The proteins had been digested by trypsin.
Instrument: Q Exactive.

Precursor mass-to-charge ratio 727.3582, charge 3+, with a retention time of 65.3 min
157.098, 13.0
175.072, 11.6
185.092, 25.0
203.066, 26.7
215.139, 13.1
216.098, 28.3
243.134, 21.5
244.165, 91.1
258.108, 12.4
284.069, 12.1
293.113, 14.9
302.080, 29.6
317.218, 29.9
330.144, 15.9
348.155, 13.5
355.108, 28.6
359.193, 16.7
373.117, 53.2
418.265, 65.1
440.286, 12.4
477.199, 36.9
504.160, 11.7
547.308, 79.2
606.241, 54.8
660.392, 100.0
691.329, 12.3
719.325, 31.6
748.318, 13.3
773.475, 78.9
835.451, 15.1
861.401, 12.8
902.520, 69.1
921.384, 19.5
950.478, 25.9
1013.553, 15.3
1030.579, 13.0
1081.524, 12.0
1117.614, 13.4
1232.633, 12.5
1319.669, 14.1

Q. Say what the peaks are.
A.
y3 +GIK 317.218
y4 +T 418.265
y5 +E 547.308
y6 +L 660.392
y7 +L 773.475
y8 +E 902.520
y9 +Q 1030.579
y10 +S 1117.614
y11 +N[Deamidated] 1232.633
y12 +S 1319.669
b7 748.318
b8 +L 861.401
y9-NH3 1013.553
int(PS-CO) 157.098
int(SN[Deamidated]-CO) 175.072
int(PS) 185.092
int(SN[Deamidated]) 203.066
int(EL-CO) 215.139
int(SQ) 216.098
int(EL) 243.134
int(QE) 258.108
int(YE) 293.113
int(PSY-H2O) 330.144
int(PSY) 348.155
int(PSYE) 477.199
int(PSYEE) 606.241
int(PSYEEL) 719.325

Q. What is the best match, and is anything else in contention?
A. AAPSYEELSN[Deamidated]SQELLETGIK
ID confidence: 98%

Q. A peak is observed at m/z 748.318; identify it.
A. Identity of m/z 748.318: b7 - the first 7 residues (AAPSYEE), charge 1+.

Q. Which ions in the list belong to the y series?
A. y3, y4, y5, y6, y7, y8, y9, y10, y11 and y12.